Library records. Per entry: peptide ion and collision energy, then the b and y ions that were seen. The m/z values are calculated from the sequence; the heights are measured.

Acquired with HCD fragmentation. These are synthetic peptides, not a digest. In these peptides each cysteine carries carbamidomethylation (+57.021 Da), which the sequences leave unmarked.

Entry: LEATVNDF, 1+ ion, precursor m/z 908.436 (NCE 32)
<pre>
166.086(44) = y1
243.134(999) = b2
281.113(144) = y2
314.171(488) = b3
395.156(255) = y3
415.219(400) = b4
494.225(122) = y4
514.287(89) = b5
</pre>

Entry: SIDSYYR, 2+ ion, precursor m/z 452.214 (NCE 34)
<pre>
175.119(150) = y1
201.123(230) = b2
316.150(20) = b3
338.182(50) = y2
501.246(60) = y3
588.278(390) = y4
703.305(999) = y5
</pre>

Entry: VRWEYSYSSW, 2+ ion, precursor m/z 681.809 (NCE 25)
<pre>
205.097(899) = y1
256.177(60) = b2
292.129(799) = y2
379.161(150) = y3
411.201(20) = b6(2+)
442.256(20) = b3
492.732(30) = b7(2+)
536.248(50) = b8(2+)
542.225(60) = y4
571.299(160) = b4
629.257(30) = y5
734.362(260) = b5
792.320(20) = y6
821.394(310) = b6
984.457(719) = b7
1071.489(779) = b8
1158.521(999) = b9
</pre>

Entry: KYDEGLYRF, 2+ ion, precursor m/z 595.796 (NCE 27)
<pre>
166.086(37) = y1
292.166(197) = b2
322.187(49) = y2
407.193(222) = b3
485.251(123) = y3
513.256(197) = b8(2+)
531.748(12) = y8(2+)
536.235(86) = b4
593.257(12) = b5
598.335(62) = y4
655.356(407) = y5
706.341(49) = b6
784.399(432) = y6
869.404(25) = b7
899.426(900) = y7
1062.489(999) = y8
</pre>